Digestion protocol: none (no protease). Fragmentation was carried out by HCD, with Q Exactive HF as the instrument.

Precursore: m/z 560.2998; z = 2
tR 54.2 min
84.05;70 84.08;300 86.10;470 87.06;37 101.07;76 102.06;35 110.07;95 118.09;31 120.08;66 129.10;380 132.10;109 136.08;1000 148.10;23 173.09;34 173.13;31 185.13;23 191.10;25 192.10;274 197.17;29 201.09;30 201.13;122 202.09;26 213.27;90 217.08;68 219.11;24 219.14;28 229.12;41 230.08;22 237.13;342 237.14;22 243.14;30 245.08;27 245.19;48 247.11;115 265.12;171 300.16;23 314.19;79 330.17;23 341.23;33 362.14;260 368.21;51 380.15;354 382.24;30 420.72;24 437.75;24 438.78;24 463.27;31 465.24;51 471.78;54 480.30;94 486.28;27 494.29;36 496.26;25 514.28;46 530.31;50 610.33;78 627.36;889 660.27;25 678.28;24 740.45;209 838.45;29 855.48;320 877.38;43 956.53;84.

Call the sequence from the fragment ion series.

Neutral precursor mass: 1118.585 Da, from m/z 560.2998 at charge 2+.

y-ion series, C-terminus onward, starting at 19.018 (water plus a proton):
y1 132.10: +113.08 = L/I
y 530.31: +398.21 = an unread stretch
y 627.36: +97.05 = P
y 740.45: +113.09 = L/I
y 855.48: +115.03 = D
y 956.53: +101.05 = T
The last y ion falls 163.06 short of MH+, which corresponds to Y

The b series goes from the N-terminus, and its starting value is a proton (1.007):
b2 265.12: +264.11 = a gap that fits T + Y (order open)
b3 380.15: +115.03 = D

What the steps support is YTDLP{398.21}L; they leave the rest open. I and L are not distinguished.

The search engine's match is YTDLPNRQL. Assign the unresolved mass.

398.21 = NRQ (calculated 398.203)
Peptide mass: 1118.572 Da (calculated).

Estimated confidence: high, 99%
Fragment annotation: 84.05 (imm Q-NH3) | 86.10 (imm L/I) | 87.06 (imm N) | 101.07 (imm Q) | 132.10 (y1) | 136.08 (imm Y) | 201.13 (internal DL-CO) | 217.08 (internal TD) | 229.12 (internal DL) | 237.13 (a2) | 243.14 (y2-NH3) | 247.11 (b2-H2O) | 265.12 (b2) | 314.19 (y5(2+)) | 330.17 (internal TDL) | 362.14 (b3-H2O) | 368.21 (internal PNR) | 380.15 (b3) | 496.26 (internal PNRQ) | 530.31 (y4) | 610.33 (y5-NH3) | 627.36 (y5) | 740.45 (y6) | 838.45 (y7-NH3) | 855.48 (y7) | 956.53 (y8)